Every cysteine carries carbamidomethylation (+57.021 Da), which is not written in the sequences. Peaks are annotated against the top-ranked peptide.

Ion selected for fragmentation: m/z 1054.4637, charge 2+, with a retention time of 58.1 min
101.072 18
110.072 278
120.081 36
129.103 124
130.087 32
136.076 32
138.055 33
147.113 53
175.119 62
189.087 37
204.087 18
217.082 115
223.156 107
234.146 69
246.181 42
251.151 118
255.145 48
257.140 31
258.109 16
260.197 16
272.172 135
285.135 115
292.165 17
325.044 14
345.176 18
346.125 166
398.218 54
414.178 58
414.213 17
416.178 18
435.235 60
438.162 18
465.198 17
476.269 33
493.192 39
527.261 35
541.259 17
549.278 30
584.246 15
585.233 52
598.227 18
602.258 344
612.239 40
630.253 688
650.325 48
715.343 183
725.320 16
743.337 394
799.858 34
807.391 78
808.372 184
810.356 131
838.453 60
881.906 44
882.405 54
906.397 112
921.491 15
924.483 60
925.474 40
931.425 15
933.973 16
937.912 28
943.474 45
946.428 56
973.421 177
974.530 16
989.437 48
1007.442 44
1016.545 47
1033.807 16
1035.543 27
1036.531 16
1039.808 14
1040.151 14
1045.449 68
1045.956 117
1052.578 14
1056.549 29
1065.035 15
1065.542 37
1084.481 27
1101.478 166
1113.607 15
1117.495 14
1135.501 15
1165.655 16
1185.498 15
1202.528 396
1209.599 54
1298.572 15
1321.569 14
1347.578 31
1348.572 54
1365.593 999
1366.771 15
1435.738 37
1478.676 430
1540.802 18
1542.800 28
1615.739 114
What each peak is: y1 +R at 175.119, y2 +P at 272.172, y3 +Y at 435.235, y4 +N at 549.278, y5 +T at 650.325, y6 +C at 810.356, y7 +Y at 973.421, y8 +Q at 1101.478, y9 +T at 1202.528, y10 +Y at 1365.593, y11 +I at 1478.676, y12 +H at 1615.739, y12++ at 808.372, y13++ +F at 881.906, y14++ +E at 946.428, b2 +SE at 217.082, b3 +E at 346.125, b4 +F at 493.192, b5 +H at 630.253, b6 +I at 743.337, b7 +Y at 906.397, b8 +T at 1007.442, b9 +Q at 1135.501, b10 +Y at 1298.572, y2-NH3 at 255.145, y9-NH3 at 1185.498, y10-H2O at 1347.578, y10-NH3 at 1348.572, y12-NH3++ at 799.858, y14-NH3++ at 937.912, b5-H2O at 612.239, b6-H2O at 725.320, b8-H2O at 989.437, b9-H2O at 1117.495, a2 at 189.087, a4 at 465.198, a5 at 602.258, a6 at 715.343, p-NH3++ at 1045.956, internal HI-CO at 223.156, internal HI at 251.151, internal FH-CO at 257.140, internal FH at 285.135, internal FHI at 398.218, internal EFH at 414.178, internal HIY at 414.213, internal EFHI at 527.261, imm. Q at 101.072, imm. H at 110.072, imm. F at 120.081, imm. Y at 136.076, y13++ iso1 at 882.405
Interpretation: SEEFHIYTQYCTNYPR
Certainty: 99%
Modifications: only the fixed ones
Theoretical neutral mass: 2106.9105 Da
Mass error: +1.1 ppm
Intensity explained: 82%
Source protein: Pleckstrin homology domain-containing family G member 1 (PLEKHG1, Q9ULL1)
Neutral mass: 2106.913 Da

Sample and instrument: The biological source of the sample is Homo sapiens. Sample details: material: bladder tissue; method: LC-MS/MS, Q Exactive HF. Protease for the digest: trypsin. Fragmented using HCD.